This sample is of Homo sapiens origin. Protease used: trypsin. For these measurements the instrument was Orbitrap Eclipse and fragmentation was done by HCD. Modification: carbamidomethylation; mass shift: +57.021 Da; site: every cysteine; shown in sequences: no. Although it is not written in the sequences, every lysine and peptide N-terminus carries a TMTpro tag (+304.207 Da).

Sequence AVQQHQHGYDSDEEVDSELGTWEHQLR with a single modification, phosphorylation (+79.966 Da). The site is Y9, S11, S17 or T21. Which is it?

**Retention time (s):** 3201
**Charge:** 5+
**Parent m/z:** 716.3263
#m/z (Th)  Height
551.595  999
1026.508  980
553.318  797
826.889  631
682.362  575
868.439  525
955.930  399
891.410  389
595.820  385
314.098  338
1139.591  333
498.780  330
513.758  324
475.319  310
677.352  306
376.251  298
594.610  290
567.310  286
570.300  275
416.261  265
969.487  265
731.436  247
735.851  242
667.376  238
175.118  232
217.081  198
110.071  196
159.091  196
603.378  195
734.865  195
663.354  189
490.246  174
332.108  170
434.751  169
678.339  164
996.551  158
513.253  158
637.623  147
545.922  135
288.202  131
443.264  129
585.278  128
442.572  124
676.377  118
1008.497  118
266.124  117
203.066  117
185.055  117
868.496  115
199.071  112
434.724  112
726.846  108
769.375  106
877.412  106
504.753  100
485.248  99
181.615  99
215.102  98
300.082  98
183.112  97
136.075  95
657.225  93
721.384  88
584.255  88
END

With the modification at S11, the peptide reads AVQQHQHGYDS(+79.97)DEEVDSELGTWEHQLR. S11 fits b10^3 at 490.246, b9^2 at 677.352 and b10^2 at 734.865; the alternative, Y9, fails to. When tested against b12^3 at 584.255, y11^2 at 678.339 and y12^2 at 735.851, the placement at S11 holds and the placement at S17 does not. Judged by y8^2 at 513.758, y8 at 1026.508 and y9 at 1139.591, the fit is to S11 and not to T21.

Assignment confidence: 0.99
Fragment matches:
imm. H	110.071
imm. Y	136.075
imm. W	159.091
y1	175.118
internal DS-18	185.055
internal SE-18	199.071
internal DS	203.066
internal VD	215.102
internal SE	217.081
internal QH	266.124
y2	288.202
internal DSE-18	314.098
internal DSE	332.108
b1	376.251
y3	416.261
y6^2	434.724
b5^2	434.751
b2	475.319
y7^2	485.248
b10^3	490.246
b6^2	498.780
y8-18^2	504.753
y8^2	513.758
y4	553.318
b7^2	567.310
y9^2	570.300
b12^3	584.255
b8^2	595.820
b3	603.378
b9^2	677.352
y11^2	678.339
y5	682.362
y12-18^2	726.846
b4	731.436
b10^2	734.865
y12^2	735.851
b11-98^2	769.375
b12-98^2	826.889
y6	868.439
b5	868.496
b13-98^2	891.410
b14-98^2	955.930
y7	969.487
b6	996.551
y8-18	1008.497
y8	1026.508
y9	1139.591